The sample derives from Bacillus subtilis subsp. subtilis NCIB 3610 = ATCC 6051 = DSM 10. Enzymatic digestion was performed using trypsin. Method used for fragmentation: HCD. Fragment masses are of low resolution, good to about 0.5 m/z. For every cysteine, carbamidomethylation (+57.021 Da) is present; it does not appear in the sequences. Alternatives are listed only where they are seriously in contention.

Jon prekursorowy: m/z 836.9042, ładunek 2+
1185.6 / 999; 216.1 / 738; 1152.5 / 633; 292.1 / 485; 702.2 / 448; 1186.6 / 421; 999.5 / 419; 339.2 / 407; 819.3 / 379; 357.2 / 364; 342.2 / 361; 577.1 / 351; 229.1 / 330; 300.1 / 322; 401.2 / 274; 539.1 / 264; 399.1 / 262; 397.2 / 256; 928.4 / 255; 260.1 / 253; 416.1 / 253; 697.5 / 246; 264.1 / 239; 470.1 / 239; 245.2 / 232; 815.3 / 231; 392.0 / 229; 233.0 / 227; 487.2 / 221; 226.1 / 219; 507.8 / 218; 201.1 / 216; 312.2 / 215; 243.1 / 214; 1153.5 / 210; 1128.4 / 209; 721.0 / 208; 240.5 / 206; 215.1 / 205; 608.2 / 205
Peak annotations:
y3 392.0
y4 539.1
y5 702.2
y6 815.3
y7 928.4
y8 999.5
y9 1128.4
y10 1185.6
b4-18 357.2
b5-18 470.1
y10 isotope 1186.6
Top hit: EGSTLGEALLYFGCR (near certain)
Mods: only the fixed ones | Elemental formula: C73H113N19O24S | Precursor mass error: +0.7 ppm | Intensity explained: 32% | Source protein: Bifunctional cytochrome P450/NADPH--P450 reductase 2 (cypB, O08336) | Organism: Bacillus subtilis | Stretches of unproven order: E1-L5, G13-R15